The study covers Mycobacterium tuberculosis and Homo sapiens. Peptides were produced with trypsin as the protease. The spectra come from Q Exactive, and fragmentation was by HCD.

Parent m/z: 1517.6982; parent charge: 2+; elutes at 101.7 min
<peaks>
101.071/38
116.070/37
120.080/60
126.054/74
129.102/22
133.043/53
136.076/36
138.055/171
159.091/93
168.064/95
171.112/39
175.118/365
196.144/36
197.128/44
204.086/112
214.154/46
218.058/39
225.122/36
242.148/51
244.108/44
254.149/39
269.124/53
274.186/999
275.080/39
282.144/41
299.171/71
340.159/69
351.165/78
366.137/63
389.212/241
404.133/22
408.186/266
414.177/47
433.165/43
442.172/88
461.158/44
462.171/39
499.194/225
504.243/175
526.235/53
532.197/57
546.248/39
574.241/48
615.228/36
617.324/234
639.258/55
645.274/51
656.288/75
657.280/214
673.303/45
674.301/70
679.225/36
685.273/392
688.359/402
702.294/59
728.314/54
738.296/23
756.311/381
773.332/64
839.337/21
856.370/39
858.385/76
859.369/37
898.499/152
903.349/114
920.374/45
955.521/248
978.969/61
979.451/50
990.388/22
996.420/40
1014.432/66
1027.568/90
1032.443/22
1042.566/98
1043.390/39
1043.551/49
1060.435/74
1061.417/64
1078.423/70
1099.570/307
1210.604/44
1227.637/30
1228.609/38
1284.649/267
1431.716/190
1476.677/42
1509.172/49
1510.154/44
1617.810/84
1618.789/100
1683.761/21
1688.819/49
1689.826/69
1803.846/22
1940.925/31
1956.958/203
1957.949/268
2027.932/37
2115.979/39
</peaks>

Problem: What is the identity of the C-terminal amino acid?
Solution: R = arginine.

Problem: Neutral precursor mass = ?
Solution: Multiplying (m/z − 1.00728) by 2 gives a neutral mass of 3033.382 Da.

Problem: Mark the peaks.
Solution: 175.118 y1+, 274.186 y2+, 389.212 y3+, 504.243 y4+, 617.324 y5+, 688.359 y6+, 898.499 y8+, 955.521 y9+, 1042.566 y10+, 1099.570 y11+, 1227.637 y12+, 1284.649 y13+, 1431.716 y14+, 1617.810 y15+, 1688.819 y16+, 1956.958 y19+, 978.969 y19++, 242.148 b2+, 299.171 b3+, 702.294 b6+, 773.332 b7+, 920.374 b8+, 1078.423 b10+, 1210.604 y12-NH3+, 225.122 b2-NH3+, 282.144 b3-NH3+, 442.172 b4-NH3+, 499.194 b5-NH3+, 685.273 b6-NH3+, 756.311 b7-NH3+, 856.370 b8-CH4SO+, 903.349 b8-NH3+, 990.388 b9-NH3+, 1060.435 b10-H2O+, 1061.417 b10-NH3+, 101.071 a1+, 214.154 a2+, 674.301 a6+, 1509.172 precursor-NH3++, 171.112 internal LG, 218.058 internal GC(cam), 244.108 internal GW, 269.124 internal PGN, 275.080 internal GC(cam)G, 340.159 internal APGN, 461.158 internal GC(cam)GW, 526.235 internal PGNAW, 673.303 internal PGNAWF, 120.080 imm F, 133.043 imm C(cam), 159.091 imm W, 1689.826 y16+ iso1, 1957.949 y19+ iso1

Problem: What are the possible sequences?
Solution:
1. QLGC(cam)GWAM(ox)SAPGNAWFGQGSGPIALDDVR [0.99]

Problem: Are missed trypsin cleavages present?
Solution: There are none.

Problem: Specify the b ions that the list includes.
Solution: b2, b3, b6, b7, b8 and b10.

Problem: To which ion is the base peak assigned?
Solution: That peak, m/z 274.186, is y2+: the last 2 residues (VR), charge 1+.

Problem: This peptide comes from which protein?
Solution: Scavenger receptor cysteine-rich domain-containing protein DMBT1 (DMBT1, Q9UGM3, Homo sapiens), residues 142 to 170.